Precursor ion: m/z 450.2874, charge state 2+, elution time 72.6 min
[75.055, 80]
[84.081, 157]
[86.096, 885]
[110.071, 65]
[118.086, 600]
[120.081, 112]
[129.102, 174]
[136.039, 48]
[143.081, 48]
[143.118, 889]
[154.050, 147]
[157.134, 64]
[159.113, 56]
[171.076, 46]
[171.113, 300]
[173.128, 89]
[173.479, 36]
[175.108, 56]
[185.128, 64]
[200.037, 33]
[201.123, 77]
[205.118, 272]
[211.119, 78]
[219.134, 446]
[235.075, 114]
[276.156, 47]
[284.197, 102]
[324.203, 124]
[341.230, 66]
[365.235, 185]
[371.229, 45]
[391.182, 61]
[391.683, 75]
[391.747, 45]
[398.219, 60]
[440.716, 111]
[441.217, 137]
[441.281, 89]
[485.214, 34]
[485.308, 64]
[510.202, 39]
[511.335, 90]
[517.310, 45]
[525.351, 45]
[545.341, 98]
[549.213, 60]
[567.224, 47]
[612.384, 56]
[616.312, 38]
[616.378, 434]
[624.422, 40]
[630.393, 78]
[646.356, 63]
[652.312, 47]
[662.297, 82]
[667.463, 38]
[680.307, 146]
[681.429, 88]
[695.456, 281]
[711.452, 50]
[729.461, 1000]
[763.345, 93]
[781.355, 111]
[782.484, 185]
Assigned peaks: 729.461 -> y7 | 143.118 -> a2 | 86.096 -> imm(L/I) | 118.086 -> y1 | 616.378 -> y6 | 171.113 -> b2 | 695.456 -> b7 | 205.118 -> y2 | 365.235 -> y7²⁺ | 782.484 -> b8 | 284.197 -> b3 | 545.341 -> y5 | 511.335 -> b5 | 441.281 -> precursor-H2O²⁺ | 341.230 -> int LAR | 157.134 -> int LA-CO | 185.128 -> int LA | 711.452 -> y7-H2O | 276.156 -> y3 | 391.747 -> b8²⁺ | 371.229 -> y4-H2O | 624.422 -> b6 | 667.463 -> a7
Possible sequences:
- GILARIASV 0.99
Modified residues: none
Calculated mass: 898.5600 Da
Precursor mass error: +0.3 ppm
Matched intensity: 62%
Bonds covered: 7 of 8
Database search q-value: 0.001
Protein: Protein broad-minded (TBC1D32, Q96NH3)
Observed mass: 898.560 Da
Probable co-eluting peptide: SM(ox)FGAGLTV, 2+, precursor 449.72. Ions: 219.134 -> y2 | 235.075 -> b2 | 510.202 -> b5 | 567.224 -> b6 | 680.307 -> b7 | 781.355 -> b8

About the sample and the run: Origin (species): Homo sapiens. Note that the peptides were measured with no protease digestion. These are HCD spectra acquired on Orbitrap Fusion.